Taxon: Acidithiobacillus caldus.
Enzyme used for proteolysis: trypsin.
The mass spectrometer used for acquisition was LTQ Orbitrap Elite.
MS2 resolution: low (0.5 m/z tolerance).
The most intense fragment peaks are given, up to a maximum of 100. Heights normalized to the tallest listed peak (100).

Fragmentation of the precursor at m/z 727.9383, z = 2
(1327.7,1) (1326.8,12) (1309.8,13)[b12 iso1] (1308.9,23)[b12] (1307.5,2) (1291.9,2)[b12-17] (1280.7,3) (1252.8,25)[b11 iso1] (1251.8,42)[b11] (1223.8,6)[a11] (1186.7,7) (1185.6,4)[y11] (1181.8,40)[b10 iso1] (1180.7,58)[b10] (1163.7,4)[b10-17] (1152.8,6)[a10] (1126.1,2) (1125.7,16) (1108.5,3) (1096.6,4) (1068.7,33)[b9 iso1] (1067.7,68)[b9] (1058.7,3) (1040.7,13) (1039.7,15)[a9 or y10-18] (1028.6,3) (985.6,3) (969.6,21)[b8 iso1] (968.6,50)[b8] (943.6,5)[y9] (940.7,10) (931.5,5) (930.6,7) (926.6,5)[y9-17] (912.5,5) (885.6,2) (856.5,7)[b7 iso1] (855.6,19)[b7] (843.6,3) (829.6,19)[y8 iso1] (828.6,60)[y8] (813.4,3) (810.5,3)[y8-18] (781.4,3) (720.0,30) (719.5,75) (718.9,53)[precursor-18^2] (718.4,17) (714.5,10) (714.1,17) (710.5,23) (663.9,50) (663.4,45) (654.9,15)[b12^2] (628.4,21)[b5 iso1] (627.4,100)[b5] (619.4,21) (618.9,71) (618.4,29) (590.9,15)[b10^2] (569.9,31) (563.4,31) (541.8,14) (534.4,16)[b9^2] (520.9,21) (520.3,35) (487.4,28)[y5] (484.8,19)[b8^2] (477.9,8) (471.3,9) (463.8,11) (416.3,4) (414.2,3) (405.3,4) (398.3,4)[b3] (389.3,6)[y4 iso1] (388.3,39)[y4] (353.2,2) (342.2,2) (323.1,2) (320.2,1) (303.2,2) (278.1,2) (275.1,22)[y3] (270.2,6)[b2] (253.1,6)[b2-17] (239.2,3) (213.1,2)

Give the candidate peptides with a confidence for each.
LRKNDEVIVLAGK - 0.99